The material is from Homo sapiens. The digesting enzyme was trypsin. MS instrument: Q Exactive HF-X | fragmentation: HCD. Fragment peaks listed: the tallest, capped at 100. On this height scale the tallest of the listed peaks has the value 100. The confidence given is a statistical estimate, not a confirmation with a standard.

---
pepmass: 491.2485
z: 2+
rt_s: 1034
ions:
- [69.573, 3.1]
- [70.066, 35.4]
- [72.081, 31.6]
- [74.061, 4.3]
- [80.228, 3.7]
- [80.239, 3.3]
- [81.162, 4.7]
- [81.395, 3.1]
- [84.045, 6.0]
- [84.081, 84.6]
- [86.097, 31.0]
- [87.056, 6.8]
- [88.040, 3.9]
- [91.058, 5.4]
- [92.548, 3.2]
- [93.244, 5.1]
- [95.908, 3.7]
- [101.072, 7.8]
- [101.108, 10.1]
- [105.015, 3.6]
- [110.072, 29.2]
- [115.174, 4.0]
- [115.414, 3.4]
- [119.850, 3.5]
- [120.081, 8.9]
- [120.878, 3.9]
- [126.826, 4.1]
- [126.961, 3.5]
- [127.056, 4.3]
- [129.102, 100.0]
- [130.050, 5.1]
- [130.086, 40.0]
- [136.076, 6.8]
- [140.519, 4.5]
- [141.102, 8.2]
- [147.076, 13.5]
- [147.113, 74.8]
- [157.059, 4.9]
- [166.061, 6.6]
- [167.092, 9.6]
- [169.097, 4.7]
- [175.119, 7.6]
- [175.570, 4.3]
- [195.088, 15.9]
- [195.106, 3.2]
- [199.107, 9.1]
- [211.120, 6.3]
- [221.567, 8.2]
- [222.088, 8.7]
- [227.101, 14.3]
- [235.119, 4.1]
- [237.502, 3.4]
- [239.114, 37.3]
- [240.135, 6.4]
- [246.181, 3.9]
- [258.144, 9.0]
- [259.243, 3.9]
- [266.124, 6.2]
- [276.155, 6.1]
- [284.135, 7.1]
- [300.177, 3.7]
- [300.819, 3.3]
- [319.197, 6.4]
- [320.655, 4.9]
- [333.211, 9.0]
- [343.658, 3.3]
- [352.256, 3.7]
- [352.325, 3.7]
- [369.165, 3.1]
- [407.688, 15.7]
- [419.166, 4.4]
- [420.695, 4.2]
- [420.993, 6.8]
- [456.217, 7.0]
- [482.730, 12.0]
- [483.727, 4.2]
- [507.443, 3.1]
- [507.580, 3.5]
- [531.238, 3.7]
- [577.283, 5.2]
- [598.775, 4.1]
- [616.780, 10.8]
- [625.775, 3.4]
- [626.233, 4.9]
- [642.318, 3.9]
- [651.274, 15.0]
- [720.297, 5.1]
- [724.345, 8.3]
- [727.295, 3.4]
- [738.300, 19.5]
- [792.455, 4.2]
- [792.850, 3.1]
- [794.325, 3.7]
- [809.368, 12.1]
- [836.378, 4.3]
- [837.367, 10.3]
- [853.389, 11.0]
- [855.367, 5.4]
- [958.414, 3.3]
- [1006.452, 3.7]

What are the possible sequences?
1. KEFEETAK, probability 98%

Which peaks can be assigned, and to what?
147.11,y1
319.20,y3
577.28,y5
724.35,y6
853.39,y7
258.14,b2
129.10,y1-H2O
130.09,y1-NH3
836.38,y7-NH3
240.14,b2-H2O
101.11,a1
482.73,p-NH3²⁺
74.06,Imm-T
84.05,Imm-E-H2O
84.08,Imm-K-NH3
120.08,Imm-F